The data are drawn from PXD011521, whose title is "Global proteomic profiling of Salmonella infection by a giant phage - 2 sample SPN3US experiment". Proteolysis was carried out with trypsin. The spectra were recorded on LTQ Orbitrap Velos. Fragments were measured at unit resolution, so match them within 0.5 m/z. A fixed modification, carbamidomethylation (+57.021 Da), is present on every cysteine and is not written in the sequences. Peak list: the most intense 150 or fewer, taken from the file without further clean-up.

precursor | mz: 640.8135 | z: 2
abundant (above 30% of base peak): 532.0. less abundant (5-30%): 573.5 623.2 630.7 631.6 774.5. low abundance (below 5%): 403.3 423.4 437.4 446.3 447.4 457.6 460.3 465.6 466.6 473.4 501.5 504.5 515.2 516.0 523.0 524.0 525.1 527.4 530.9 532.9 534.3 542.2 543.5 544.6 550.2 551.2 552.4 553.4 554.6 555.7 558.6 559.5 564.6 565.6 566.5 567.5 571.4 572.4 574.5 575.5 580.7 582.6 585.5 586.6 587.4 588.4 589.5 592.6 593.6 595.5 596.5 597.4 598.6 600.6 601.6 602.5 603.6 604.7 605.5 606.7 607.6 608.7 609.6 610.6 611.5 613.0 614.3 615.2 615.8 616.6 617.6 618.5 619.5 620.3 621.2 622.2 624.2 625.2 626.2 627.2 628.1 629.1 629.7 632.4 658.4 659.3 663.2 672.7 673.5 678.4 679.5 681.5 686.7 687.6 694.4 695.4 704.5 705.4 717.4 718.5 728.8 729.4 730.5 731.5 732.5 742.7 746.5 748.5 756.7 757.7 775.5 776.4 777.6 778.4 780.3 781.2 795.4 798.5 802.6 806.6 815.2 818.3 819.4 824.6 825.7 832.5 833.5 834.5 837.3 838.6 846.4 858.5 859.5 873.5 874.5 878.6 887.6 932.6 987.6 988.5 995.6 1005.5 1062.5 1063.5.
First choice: AFPQE[Methyl]AAEFTR
Estimated probability: 0.90
Modified residues: methylation on E5
Elemental formula: C58H85N15O18
Error: -5.7 ppm
Explained intensity: 39%
Bond coverage: 5 of 10
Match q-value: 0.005
Order taken from the database: A1-F2, P3-E5, F9-R11
Marked peaks:
y(9)²⁺ 532.0
y(5) 623.2
y(9) 1062.5
y(5)+i 624.2
y(6) 694.4
y(4) 552.4
b(7) 729.4
b(5) 587.4
b(9)-H2O 987.6
y(9)+i 1063.5
y(3) 423.4
y(6)+i 695.4
b(7)+i 730.5
b(9)-H2O+i 988.5
b(5)+i 588.4
y(4)+i 553.4